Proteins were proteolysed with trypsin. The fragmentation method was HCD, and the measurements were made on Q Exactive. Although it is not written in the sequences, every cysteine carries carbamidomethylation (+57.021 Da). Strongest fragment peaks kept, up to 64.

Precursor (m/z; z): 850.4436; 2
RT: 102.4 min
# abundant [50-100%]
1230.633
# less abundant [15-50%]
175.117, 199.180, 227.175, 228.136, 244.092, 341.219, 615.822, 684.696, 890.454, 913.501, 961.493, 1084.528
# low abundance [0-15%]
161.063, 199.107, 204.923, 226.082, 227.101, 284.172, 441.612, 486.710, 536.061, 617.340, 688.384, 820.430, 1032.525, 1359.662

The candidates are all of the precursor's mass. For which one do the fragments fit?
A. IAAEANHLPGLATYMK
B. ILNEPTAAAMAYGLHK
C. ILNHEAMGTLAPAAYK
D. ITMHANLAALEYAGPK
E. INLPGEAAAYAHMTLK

The answer is ILNEPTAAAMAYGLHK, option B. Matched b and y ions by option: 1 for A, 11 for B, 3 for C, 0 for D and 3 for E.

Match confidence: firm
Fragment matches: 284.172 -> y2 | 617.340 -> y5 | 688.384 -> y6 | 890.454 -> y8 | 961.493 -> y9 | 1032.525 -> y10 | 1230.633 -> y12 | 615.822 -> y12²⁺ | 1359.662 -> y13 | 227.175 -> b2 | 341.219 -> b3 | 199.180 -> a2 | 199.107 -> PT internal | 226.082 -> NE-H2O internal | 227.101 -> EP internal | 228.136 -> LN internal | 244.092 -> NE internal